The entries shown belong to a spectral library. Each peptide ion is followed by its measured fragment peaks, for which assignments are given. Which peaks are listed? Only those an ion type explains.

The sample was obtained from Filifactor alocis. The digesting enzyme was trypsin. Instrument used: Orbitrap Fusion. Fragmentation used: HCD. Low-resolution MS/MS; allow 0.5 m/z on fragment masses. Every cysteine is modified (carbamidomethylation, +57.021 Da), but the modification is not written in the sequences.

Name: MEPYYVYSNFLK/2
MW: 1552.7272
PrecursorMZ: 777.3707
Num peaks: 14
147.09 11 y1
233.04 100 a2
261.06 70 b2
521.34 12 y4
608.26 20 y5
647.46 54 y10 2+
771.57 48 y6
772.66 11 y6 isotope
870.39 47 y7
871.43 21 y7 isotope
1033.41 83 y8 or b8
1196.58 27 y9
1293.42 25 y10
1294.54 37 b10
Confidence in the match: firm

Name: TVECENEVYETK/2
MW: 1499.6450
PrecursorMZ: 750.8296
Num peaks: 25
147.08 4 y1
173.12 100 a2
200.99 31 b2
248.07 18 y2
330.12 5 b3
359.19 8 y3-H2O
377.14 7 y3
540.21 25 y4
541.31 9 y4 isotope
639.24 13 y5
640.31 3 y5 isotope
716.20 3 b6-NH3
733.25 14 b6
768.36 9 y6
882.34 17 y7
883.29 4 y7 isotope
993.31 3 y8-H2O
994.28 3 y8-NH3
1011.27 19 y8
1012.39 5 y8 isotope
1171.42 29 y9
1172.43 15 y9 isotope
1282.40 10 y10-H2O
1300.32 34 y10
1301.35 24 y10 isotope
Confidence in the match: firm

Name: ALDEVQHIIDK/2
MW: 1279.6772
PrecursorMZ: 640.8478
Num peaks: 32
147.11 33 y1
157.02 100 a2
185.07 37 b2
244.10 8 y2-H2O
245.04 25 y2-NH3
262.11 57 y2
300.09 24 b3
375.18 27 y3
429.16 26 b4
430.24 8 b4 isotope
488.26 21 y4
491.25 12 y8 2+
500.18 8 a5
548.97 55 y9 2+
596.40 7 y10-H2O 2+
605.54 32 y10 2+
607.30 14 y5-H2O
625.28 26 y5
626.22 11 y5 isotope
753.27 30 y6
793.32 22 b7
794.23 8 b7 isotope
852.43 27 y7
906.42 21 b8
907.34 13 b8 isotope
963.46 7 y8-H2O
981.45 19 y8
982.55 13 y8 isotope
1019.42 15 b9
1020.43 9 b9 isotope
1096.40 57 y9
1134.45 8 b10
Confidence in the match: firm